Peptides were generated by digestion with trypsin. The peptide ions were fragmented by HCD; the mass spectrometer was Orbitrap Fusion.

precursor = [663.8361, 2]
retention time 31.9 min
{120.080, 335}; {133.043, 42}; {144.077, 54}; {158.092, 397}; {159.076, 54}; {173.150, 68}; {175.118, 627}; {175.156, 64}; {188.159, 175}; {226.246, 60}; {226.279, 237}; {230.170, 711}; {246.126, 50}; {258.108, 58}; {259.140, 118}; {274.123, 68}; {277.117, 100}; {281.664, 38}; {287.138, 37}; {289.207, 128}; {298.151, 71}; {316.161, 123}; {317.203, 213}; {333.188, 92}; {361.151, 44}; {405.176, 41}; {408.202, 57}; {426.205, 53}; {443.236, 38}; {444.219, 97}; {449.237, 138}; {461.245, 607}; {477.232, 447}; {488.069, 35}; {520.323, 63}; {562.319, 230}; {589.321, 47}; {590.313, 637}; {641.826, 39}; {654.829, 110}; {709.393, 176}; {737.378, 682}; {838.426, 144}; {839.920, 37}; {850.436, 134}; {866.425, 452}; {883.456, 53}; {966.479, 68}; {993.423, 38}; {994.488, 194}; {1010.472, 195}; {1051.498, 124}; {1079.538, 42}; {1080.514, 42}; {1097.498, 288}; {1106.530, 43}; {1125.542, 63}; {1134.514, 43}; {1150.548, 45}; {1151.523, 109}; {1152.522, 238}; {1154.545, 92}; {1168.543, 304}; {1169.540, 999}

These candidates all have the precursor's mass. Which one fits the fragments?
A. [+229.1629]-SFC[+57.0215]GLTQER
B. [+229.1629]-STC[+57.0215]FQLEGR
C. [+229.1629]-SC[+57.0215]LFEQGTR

The answer is C.

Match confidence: 0.99
Explained peaks: 230.17 -> intact tag | 737.38 -> b4 | 590.31 -> b3 | 175.12 -> y1 | 461.25 -> y4 | 866.43 -> b5 | 477.23 -> b2 | 158.09 -> y1-NH3 | 120.08 -> imm. F | 562.32 -> a3 | 317.20 -> b1 | 1010.47 -> y8 | 994.49 -> b6 | 709.39 -> a4 | 838.43 -> a5 | 449.24 -> a2 | 850.44 -> y7 | 289.21 -> a1 | 1051.50 -> b7 | 316.16 -> y3-NH3 | 259.14 -> y2-NH3 | 654.83 -> parent-H2O++ | 277.12 -> internal FE | 444.22 -> y4-NH3 | 333.19 -> y3 | 274.12 -> internal C[+57.0215]L | 258.11 -> internal EQ | 159.08 -> internal GT | 246.13 -> internal C[+57.0215]L-CO | 133.04 -> imm. C(cam) | 405.18 -> internal FEQ | 443.24 -> y4-H2O | 287.14 -> y5-NH3++